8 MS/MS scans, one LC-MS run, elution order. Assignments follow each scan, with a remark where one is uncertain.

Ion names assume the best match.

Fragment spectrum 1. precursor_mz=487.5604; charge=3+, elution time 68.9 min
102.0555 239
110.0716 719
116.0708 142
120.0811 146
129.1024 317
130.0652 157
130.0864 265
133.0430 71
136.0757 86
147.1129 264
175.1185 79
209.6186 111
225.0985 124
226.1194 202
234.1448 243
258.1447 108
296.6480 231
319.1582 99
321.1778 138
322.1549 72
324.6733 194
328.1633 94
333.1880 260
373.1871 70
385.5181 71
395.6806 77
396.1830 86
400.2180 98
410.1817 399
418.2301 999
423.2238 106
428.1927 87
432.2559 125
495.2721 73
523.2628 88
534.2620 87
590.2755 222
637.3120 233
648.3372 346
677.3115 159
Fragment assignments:
* 102.0555 = imm. E
* 110.0716 = imm. H
* 116.0708 = a1
* 120.0811 = imm. F
* 129.1024 = y1-18
* 130.0864 = y1-17
* 147.1129 = y1
* 209.6186 = y4^2
* 234.1448 = y2
* 319.1582 = b5-18^2
* 321.1778 = y3
* 328.1633 = b5^2
* 400.2180 = y4-18
* 410.1817 = b3-18
* 418.2301 = y4
* 428.1927 = b3
* 523.2628 = b4-18
* 590.2755 = y6
* 637.3120 = b5-18
* 677.3115 = y7
Top hit: E[+14.0157]FHLNESGDPSSK, 85%

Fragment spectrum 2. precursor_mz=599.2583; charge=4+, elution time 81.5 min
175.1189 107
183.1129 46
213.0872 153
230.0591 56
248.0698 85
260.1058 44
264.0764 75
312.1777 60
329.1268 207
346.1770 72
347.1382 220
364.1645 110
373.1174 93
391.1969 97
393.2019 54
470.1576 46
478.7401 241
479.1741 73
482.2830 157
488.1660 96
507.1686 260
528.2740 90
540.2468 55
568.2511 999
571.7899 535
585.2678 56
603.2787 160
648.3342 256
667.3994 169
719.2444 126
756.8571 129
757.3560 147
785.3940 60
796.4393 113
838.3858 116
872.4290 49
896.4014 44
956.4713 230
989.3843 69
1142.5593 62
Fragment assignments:
* 175.1189 = y1
* 213.0872 = internal-PD
* 230.0591 = b2-18
* 248.0698 = b2
* 260.1058 = internal-VC[+57.0215]
* 312.1777 = y2
* 329.1268 = b3-18
* 347.1382 = b3
* 373.1174 = internal-C[+57.0215]PD
* 478.7401 = y8^2
* 479.1741 = a4
* 482.2830 = y4
* 507.1686 = b4
* 528.2740 = y9^2
* 571.7899 = y10^2
* 667.3994 = y6
* 719.2444 = b6
* 756.8571 = y13^2
* 757.3560 = y13^2 13C
* 796.4393 = y7
* 838.3858 = y14^2
* 956.4713 = y8
Top hit: C[+57.0215]SVC[+57.0215]PDYD[-18.0106]LC[+57.0215]SVC[+57.0215]EGKGLHR, 85%

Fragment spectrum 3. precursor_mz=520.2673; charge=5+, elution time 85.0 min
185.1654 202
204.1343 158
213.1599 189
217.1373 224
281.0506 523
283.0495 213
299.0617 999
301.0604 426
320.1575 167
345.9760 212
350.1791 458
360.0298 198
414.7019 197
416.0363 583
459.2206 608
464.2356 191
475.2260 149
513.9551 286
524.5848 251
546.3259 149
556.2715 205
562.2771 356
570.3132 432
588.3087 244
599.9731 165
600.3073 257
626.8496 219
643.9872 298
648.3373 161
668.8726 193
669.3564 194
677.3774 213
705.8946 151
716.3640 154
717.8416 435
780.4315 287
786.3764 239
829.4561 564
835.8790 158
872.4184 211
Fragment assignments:
* 459.2206 = b4
* 524.5848 = y13^3
* 546.3259 = y5
* 556.2715 = b5
* 562.2771 = y14^3
* 599.9731 = y15^3
* 600.3073 = y15^3 13C
* 669.3564 = b6
* 717.8416 = y12^2
* 780.4315 = y7
* 786.3764 = y13^2
Top hit: [+27.9949]-TSNKPLMIIHHLDEC[+57.0215]PHSQALK, 20%; TSNK[+27.9949]PLMIIHHLDEC[+57.0215]PHSQALK, 10%
Too few site-determining ions to place the modification firmly.

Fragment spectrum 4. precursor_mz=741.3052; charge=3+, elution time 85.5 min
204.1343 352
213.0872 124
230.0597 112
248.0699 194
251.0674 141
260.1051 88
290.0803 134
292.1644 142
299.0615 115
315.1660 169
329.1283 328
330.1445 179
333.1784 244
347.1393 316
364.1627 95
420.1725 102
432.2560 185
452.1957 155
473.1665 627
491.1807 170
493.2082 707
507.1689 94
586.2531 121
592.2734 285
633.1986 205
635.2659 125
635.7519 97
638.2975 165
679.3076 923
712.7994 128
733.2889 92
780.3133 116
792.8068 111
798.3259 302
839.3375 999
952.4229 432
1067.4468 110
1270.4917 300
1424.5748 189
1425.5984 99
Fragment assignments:
* 204.1343 = y2
* 230.0597 = internal-C[+57.0215]S-18
* 248.0699 = internal-C[+57.0215]S
* 260.1051 = internal-VC[+57.0215]
* 290.0803 = internal-C[+57.0215]E
* 292.1644 = b2
* 315.1660 = y3-18
* 329.1283 = internal-C[+57.0215]SV-18
* 333.1784 = y3
* 347.1393 = internal-C[+57.0215]SV
* 420.1725 = y7^2
* 452.1957 = b3
* 473.1665 = internal-PD[-18.0106]YD
* 493.2082 = y4
* 507.1689 = internal-C[+57.0215]SVC[+57.0215]
* 586.2531 = internal-PD[-18.0106]YDL
* 592.2734 = y5
* 635.7519 = b10^2
* 638.2975 = b5
* 679.3076 = y6
* 712.7994 = y12^2
* 780.3133 = b6-18
* 792.8068 = y13^2
* 798.3259 = b6
* 839.3375 = y7
* 952.4229 = y8
* 1067.4468 = y9
* 1270.4917 = b10
* 1424.5748 = y12
Top hit: YKC[+57.0215]SVC[+57.0215]PD[-18.0106]YDLC[+57.0215]SVC[+57.0215]EGK, 80%

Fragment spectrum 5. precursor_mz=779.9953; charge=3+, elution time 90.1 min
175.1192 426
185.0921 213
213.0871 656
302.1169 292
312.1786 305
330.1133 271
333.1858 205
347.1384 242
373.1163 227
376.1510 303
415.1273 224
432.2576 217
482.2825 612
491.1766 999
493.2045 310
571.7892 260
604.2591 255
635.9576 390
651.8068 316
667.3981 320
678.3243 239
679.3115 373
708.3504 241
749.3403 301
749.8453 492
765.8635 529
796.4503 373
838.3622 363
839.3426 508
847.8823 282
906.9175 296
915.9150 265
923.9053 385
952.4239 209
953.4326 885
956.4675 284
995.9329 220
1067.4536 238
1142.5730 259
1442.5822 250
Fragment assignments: none made
Top hit: unidentified

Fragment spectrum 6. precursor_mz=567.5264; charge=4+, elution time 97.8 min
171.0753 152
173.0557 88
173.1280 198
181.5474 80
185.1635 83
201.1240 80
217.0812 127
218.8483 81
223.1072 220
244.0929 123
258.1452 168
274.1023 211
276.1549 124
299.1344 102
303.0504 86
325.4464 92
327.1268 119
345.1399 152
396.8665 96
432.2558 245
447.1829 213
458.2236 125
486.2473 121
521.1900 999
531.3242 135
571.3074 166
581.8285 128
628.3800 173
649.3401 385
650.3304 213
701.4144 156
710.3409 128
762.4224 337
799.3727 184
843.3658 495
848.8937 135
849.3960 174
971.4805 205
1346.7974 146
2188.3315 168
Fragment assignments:
* 217.0812 = b2
* 244.0929 = internal-DGA
* 258.1452 = y2-18
* 274.1023 = b3
* 276.1549 = y2
* 327.1268 = b4-18
* 345.1399 = b4
* 458.2236 = b5
* 571.3074 = b6
* 843.3658 = y6
* 848.8937 = y13^2
* 849.3960 = y13^2 13C
Top hit: TDGALLVNAM[+15.9949]FFKPHW[+31.9898]DEK, 35%

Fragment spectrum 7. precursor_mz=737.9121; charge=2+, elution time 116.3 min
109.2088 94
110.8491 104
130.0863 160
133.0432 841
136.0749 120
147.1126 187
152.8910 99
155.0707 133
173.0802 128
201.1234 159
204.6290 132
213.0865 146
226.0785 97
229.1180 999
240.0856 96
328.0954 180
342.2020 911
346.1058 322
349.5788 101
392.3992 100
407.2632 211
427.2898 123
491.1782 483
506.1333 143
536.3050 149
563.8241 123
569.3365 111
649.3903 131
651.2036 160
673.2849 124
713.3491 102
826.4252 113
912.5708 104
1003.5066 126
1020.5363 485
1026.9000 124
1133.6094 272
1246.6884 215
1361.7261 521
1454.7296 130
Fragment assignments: none made
Top hit: unknown

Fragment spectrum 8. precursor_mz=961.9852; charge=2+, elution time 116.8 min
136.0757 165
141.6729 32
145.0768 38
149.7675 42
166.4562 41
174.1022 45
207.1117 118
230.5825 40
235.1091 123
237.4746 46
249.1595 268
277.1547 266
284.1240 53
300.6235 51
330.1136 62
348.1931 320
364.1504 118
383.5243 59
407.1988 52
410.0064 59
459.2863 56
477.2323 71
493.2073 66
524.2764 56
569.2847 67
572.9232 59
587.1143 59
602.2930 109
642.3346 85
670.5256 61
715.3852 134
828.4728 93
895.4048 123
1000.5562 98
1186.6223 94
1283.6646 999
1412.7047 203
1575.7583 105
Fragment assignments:
* 136.0757 = imm. Y
* 207.1117 = internal-YA-28
* 235.1091 = internal-YA
* 249.1595 = a2
* 277.1547 = b2
* 284.1240 = internal-PAD
* 348.1931 = b3
* 364.1504 = internal-AYE
* 602.2930 = y5
* 642.3346 = y12^2
* 715.3852 = y6
* 828.4728 = y7
* 1000.5562 = y9
* 1186.6223 = y11
* 1283.6646 = y12
* 1412.7047 = y13
* 1575.7583 = y14
Top hit: LYAYEPADTALLLD[-18.0106]NMK, 85%

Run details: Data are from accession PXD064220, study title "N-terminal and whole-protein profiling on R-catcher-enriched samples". The sample was sourced from Homo sapiens. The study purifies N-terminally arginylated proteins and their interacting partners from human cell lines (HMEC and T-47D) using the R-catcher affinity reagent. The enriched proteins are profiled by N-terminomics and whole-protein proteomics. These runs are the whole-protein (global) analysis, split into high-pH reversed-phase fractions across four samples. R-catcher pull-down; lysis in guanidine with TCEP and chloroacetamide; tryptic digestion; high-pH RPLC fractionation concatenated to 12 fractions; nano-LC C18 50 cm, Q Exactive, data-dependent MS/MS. The sample: material: cell line lysate, R-catcher-enriched proteins; treatment: R-catcher pull-down (N-terminal arginylation binder); extract: whole-protein tryptic digest, high-pH RPLC fractionated; fraction: high-pH fraction 10. The peptides result from digestion with trypsin. Fragmentation: HCD; instrument: Q Exactive.